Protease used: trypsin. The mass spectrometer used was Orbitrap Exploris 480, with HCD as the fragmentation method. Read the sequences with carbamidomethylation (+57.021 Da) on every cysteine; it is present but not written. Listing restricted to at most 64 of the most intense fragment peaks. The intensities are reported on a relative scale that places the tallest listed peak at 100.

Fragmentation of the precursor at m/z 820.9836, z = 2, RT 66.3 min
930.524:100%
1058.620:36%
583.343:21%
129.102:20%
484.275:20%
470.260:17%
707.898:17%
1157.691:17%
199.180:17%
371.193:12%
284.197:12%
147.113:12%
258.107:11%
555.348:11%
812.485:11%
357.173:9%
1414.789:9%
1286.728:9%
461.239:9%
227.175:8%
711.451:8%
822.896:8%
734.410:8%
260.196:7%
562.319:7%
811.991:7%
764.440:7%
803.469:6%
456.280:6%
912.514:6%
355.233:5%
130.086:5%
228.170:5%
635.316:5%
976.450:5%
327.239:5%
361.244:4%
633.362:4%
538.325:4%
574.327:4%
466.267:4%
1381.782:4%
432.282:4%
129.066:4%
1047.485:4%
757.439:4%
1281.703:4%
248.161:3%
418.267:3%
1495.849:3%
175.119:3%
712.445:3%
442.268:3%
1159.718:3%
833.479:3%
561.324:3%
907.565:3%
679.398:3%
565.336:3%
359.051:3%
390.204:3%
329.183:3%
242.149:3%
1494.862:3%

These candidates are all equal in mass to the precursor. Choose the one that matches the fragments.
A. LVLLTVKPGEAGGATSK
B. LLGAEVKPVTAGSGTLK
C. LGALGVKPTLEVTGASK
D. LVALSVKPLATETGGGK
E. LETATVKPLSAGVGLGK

LLGAEVKPVTAGSGTLK, option B. Count the b and y ions that match: 3 for A, 23 for B, 7 for C, 5 for D and 3 for E.

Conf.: 99%
Peak identities:
m/z 129.066: int GA
m/z 129.102: y1-H2O
m/z 130.086: y1-NH3
m/z 147.113: y1
m/z 199.180: a2
m/z 227.175: b2
m/z 228.170: int VK
m/z 242.149: int LGA
m/z 258.107: int GAE
m/z 260.196: y2
m/z 284.197: b3
m/z 327.239: a4
m/z 329.183: int VTAG
m/z 355.233: b4
m/z 361.244: y3
m/z 371.193: int LGAE
m/z 418.267: y4
m/z 456.280: a5
m/z 466.267: b5-H2O
m/z 484.275: b5
m/z 555.348: a6
m/z 562.319: y6
m/z 565.336: b6-H2O
m/z 583.343: b6
m/z 633.362: y7
m/z 707.898: y15²⁺
m/z 734.410: y8
m/z 764.440: y16²⁺
m/z 833.479: y9
m/z 907.565: b9
m/z 912.514: y10-H2O
m/z 930.524: y10
m/z 1058.620: y11
m/z 1157.691: y12
m/z 1286.728: y13
m/z 1381.782: b15
m/z 1414.789: y15
m/z 1494.862: b16